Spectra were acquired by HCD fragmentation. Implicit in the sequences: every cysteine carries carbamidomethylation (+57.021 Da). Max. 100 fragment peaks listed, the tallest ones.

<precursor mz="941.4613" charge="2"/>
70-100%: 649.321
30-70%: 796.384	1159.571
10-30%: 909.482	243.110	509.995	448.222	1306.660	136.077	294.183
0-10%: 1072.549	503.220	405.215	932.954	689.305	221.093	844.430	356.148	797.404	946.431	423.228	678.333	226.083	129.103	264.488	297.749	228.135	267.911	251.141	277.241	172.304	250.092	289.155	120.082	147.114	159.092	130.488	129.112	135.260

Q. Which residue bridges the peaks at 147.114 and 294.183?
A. Spacing 147.069 -> phenylalanine (F), residue mass 147.068.

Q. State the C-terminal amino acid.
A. K = lysine.

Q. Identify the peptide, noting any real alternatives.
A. YGINQFSYLFPEEFK, high, 99%

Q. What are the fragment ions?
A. 120.082 (Imm-F), 129.103 (y1-H2O), 136.077 (Imm-Y), 147.114 (y1), 221.093 (b2), 228.135 (int IN), 243.110 (int NQ), 294.183 (y2), 356.148 (int PEE), 405.215 (y3-H2O), 423.228 (y3), 448.222 (b4), 503.220 (int FPEE), 649.321 (y5), 796.384 (y6), 909.482 (y7), 932.954 (parent-NH3++), 1072.549 (y8), 1159.571 (y9), 1306.660 (y10)

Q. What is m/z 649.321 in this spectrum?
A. m/z 649.321 = y5; the last 5 residues (PEEFK), charge 1+.

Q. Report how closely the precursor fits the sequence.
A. The error is +5.1 ppm, given a calculated m/z of 941.4565.

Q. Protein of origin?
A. Cathepsin O (CTSO, P43234), residues 67 to 81.

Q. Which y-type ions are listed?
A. y1, y2, y3, y5, y6, y7, y8, y9 and y10.